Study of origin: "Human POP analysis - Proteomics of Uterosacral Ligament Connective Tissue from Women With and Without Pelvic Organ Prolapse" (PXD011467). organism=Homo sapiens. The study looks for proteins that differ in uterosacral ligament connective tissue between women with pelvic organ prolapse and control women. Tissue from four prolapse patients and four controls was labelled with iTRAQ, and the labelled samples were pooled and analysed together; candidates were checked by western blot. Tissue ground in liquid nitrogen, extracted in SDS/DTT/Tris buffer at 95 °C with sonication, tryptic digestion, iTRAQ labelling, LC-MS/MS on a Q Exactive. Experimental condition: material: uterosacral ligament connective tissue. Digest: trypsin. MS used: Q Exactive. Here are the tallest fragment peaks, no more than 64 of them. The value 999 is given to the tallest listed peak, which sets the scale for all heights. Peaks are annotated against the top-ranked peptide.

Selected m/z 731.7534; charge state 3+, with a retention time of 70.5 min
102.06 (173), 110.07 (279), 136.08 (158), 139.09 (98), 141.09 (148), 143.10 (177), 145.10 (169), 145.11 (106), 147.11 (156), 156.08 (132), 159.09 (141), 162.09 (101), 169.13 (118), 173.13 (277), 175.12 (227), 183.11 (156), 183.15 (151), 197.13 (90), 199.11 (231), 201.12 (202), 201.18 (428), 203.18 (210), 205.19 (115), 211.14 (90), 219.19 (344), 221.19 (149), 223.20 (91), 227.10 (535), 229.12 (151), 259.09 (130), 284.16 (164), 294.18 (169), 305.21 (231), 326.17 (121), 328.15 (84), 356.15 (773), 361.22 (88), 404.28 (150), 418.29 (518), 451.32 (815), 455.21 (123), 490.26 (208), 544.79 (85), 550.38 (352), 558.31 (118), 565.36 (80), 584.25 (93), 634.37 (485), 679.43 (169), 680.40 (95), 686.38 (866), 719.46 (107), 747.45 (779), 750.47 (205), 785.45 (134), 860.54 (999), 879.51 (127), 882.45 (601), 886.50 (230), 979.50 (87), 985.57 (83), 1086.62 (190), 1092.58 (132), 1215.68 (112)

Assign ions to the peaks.
451.32 y1; 550.38 y2; 679.43 y3; 750.47 y4; 879.51 y5; 418.29 b1; 634.37 b3; 747.45 b4; 860.54 b5; 1086.62 b7; 1215.68 b8; 719.46 a4; 356.15 int(PEE); 455.21 int(PEEV); 584.25 int(PEEVE); 102.06 imm(E); 305.21 whole tag

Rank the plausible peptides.
[+304.2054]-LSELLPEEVEAEVK[+304.2054]
Est. probability: 99%

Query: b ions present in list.
b1, b3, b4, b5, b7 and b8.

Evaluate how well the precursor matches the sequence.
We calculate m/z 731.7540, so the error is -0.8 ppm.

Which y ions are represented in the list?
y1, y2, y3, y4 and y5.

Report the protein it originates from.
Nucleolar protein 58 (NOP58, Q9Y2X3), residues 222 to 235.